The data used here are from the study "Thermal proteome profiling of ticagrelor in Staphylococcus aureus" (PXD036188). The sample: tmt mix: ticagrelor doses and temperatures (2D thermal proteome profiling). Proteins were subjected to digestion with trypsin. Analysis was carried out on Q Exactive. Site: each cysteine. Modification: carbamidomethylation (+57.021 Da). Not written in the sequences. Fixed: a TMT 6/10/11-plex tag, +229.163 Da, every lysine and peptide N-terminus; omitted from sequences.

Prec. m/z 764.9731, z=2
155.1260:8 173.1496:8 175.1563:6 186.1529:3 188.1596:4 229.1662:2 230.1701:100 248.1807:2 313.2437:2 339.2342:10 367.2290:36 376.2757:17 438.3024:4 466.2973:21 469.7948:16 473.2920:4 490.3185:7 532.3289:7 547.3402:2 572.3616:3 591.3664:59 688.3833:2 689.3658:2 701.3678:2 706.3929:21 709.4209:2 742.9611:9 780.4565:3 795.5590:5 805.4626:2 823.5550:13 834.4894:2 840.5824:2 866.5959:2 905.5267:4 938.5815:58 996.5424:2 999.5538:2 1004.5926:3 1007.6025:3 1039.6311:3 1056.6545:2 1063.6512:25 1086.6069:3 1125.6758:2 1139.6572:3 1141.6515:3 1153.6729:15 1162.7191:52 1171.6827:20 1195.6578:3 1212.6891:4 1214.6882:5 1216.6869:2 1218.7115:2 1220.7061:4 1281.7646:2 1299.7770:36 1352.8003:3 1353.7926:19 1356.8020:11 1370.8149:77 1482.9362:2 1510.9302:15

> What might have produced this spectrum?
1) HVKDTNK - 99%

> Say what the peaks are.
* 230.1701 = intact tag
* 591.3664 = y3
* 938.5815 = b4
* 1162.7191 = y6
* 367.2290 = b1
* 1063.6512 = y5
* 466.2973 = b2
* 706.3929 = y4
* 376.2757 = y1
* 469.7948 = b4++
* 1153.6729 = b6
* 823.5550 = b3
* 339.2342 = a1
* 490.3185 = y2
* 532.3289 = y5++
* 795.5590 = a3
* 473.2920 = y2-NH3
* 438.3024 = a2
* 572.3616 = int. VKD
* 1039.6311 = b5
* 689.3658 = y4-NH3
* 1125.6758 = a6
* 688.3833 = y4-H2O

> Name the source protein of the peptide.
Glucose-6-phosphate 1-dehydrogenase (zwf, A0A5S9I3W4), residues 69 to 75; the same sequence is also encoded elsewhere (other genes: 2).

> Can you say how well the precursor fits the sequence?
The error is -1.6 ppm, given a calculated m/z of 764.9744.

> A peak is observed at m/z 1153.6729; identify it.
The signal at m/z 1153.6729 corresponds to b6, namely the first 6 residues (HVKDTN), charge 1+.

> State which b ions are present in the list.
b1, b2, b3, b4, b5 and b6.